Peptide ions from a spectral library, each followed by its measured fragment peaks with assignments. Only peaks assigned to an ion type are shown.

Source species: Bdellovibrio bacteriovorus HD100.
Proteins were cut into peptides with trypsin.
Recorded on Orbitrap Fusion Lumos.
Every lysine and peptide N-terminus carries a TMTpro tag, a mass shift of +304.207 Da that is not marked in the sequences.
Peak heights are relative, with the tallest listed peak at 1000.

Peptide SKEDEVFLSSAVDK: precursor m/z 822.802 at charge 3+
305.21/102 "whole tag"
392.24/59 "b1"
451.32/445 "y1"
477.30/67 "b3^2"
534.81/435 "b4^2"
566.35/468 "y2"
599.33/742 "b5^2"
648.87/750 "b6^2"
665.41/337 "y3"
722.40/1000 "b7^2"
736.45/152 "y4"
778.94/502 "b8^2"
813.45/167 "b9-H2O^2"
856.97/248 "b10-H2O^2"
901.49/97 "b11^2"
910.51/425 "y6"
951.04/75 "b12^2"
1023.60/103 "y7"
1170.67/166 "y8"
Confidence in the match: 0.99

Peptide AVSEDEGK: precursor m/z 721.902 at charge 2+
305.21/347 "whole tag"
348.26/206 "a1"
376.25/1000 "b1"
447.32/87 "a2"
451.32/198 "y1"
475.32/540 "b2"
508.34/455 "y2"
562.35/184 "b3"
619.37/97 "y3-H2O"
637.38/455 "y3"
663.40/47 "a4"
691.39/140 "b4"
712.90/24 "precursor-H2O^2"
752.41/215 "y4"
806.42/417 "b5"
807.42/424 "b5+i"
881.45/103 "y5"
935.46/159 "b6"
968.48/278 "y6"
992.49/63 "b7"
1067.55/117 "y7"
Confidence in the match: 0.99

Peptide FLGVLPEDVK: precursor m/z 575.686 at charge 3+
199.11/141 "PE-CO internal"
211.14/21 "LP internal"
227.10/137 "PE internal"
245.08/11 "ED internal"
305.21/69 "whole tag"
333.21/11 "y3^2"
342.13/380 "PED internal"
424.29/58 "a1"
437.25/50 "y5-H2O^2"
441.20/56 "PEDV internal"
446.26/289 "y5^2"
451.32/641 "y1"
452.28/233 "b1"
537.37/16 "a2"
550.39/283 "y2"
565.37/160 "b2"
622.39/995 "b3"
665.41/442 "y3"
693.46/314 "a4"
721.46/1000 "b4"
776.44/57 "y4-H2O"
794.46/265 "y4"
806.54/44 "a5"
834.54/302 "b5"
873.50/13 "y5-H2O"
891.51/336 "y5"
Confidence in the match: 0.99